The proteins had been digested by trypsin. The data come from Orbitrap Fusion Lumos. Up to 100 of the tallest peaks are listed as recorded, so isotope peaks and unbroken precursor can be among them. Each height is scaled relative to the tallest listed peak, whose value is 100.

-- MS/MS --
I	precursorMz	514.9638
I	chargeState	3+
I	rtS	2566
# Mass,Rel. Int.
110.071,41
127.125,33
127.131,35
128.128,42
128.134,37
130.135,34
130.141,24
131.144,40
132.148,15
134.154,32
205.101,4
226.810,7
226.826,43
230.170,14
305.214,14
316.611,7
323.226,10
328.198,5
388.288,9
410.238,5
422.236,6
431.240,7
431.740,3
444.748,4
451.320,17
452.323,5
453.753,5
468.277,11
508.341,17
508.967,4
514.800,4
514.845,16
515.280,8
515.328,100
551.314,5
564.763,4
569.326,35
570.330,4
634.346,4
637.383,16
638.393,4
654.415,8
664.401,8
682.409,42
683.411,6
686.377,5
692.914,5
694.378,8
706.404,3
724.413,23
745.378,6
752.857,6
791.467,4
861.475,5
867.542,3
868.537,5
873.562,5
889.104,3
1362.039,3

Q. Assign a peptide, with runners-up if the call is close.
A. {"(+304.21)-YTLHSQ(+0.98)GK(+304.21)": "near certain"}

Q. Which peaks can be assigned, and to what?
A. imm(H) 110.071, reporter 127.125, reporter 127.131, reporter 128.128, reporter 128.134, reporter 130.135, reporter 130.141, reporter 131.144, reporter 132.148, reporter 134.154, cleaved tag 305.214, b4(2+) 410.238, y5-H2O(2+) 422.236, y5(2+) 431.240, y5(2+) 13C 431.740, b5-H2O(2+) 444.748, y1 451.320, y1 13C 452.323, b5(2+) 453.753, b1 468.277, y2 508.341, b2-H2O 551.314, b2 569.326, b2 13C 570.330, y3 637.383, a3 654.415, b3-H2O 664.401, b3 682.409, b3 13C 683.411, y4-H2O 706.404, y4 724.413, y5 861.475

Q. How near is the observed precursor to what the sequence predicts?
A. Computed m/z 514.9639, giving -0.2 ppm error.

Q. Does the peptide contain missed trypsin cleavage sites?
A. The peptide contains none.

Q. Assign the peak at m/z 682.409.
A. The ion at m/z 682.409 is b3, corresponding to the first 3 residues (YTL), charge 1+.

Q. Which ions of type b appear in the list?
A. b1, b2, b3, b4 and b5.